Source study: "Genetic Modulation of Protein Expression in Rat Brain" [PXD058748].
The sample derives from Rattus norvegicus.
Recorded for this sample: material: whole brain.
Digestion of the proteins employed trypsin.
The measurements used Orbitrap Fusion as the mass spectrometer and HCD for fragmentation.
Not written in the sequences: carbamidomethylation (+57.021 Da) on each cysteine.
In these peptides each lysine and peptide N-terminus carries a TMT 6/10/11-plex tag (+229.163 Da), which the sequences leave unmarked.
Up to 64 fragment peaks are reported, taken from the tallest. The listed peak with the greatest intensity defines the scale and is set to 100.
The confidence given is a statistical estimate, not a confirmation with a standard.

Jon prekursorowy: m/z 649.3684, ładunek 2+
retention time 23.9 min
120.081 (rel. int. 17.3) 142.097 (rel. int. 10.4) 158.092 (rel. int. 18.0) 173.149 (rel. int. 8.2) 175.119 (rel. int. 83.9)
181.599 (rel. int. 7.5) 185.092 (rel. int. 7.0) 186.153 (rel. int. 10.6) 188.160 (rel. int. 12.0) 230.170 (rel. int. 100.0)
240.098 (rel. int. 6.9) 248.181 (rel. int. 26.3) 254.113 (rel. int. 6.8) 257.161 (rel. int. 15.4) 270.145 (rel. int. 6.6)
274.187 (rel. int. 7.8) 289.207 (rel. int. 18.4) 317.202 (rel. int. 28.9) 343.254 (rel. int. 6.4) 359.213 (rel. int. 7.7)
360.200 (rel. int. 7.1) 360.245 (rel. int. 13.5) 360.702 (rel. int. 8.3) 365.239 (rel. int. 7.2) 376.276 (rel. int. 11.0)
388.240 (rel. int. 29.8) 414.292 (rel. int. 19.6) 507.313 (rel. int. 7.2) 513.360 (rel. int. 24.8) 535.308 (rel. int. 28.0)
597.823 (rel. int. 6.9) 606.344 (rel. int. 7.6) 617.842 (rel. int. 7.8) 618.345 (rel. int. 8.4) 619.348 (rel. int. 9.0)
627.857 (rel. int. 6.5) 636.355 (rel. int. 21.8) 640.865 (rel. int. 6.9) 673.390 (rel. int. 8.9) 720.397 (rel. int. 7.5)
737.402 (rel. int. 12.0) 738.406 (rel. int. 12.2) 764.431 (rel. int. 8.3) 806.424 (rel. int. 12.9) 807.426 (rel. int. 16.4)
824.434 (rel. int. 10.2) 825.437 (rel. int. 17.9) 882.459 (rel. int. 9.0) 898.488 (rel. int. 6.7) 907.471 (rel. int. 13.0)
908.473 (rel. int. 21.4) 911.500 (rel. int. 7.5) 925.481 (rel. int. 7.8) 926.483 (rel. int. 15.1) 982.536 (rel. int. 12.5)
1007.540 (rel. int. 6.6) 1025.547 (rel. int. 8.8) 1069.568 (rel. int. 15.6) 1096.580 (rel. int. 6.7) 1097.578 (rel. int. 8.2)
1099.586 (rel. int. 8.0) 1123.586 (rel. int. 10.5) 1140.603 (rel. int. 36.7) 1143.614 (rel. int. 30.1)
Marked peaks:
* 175.119 = y1
* 274.187 = y2
* 317.202 = b1
* 388.240 = b2
* 535.308 = b3
* 636.355 = b4
* 737.402 = b5
* 824.434 = b6
* 925.481 = b7
* 158.092 = y1-NH3
* 257.161 = y2-NH3
* 618.345 = b4-H2O
* 806.424 = b6-H2O
* 907.471 = b7-H2O
* 289.207 = a1
* 360.245 = a2
* 507.313 = a3
* 120.081 = immonium F
* 230.170 = intact tag
Suggested sequence: SAFTTSTVVR
Certainty: secure, 99%
Runners-up: none close
Monoisotopic mass: 1296.7241 Da
Error: -1.4 ppm
Explained intensity: 47%
Bond coverage: 9 of 9
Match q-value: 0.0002
Protein's organism: Rattus norvegicus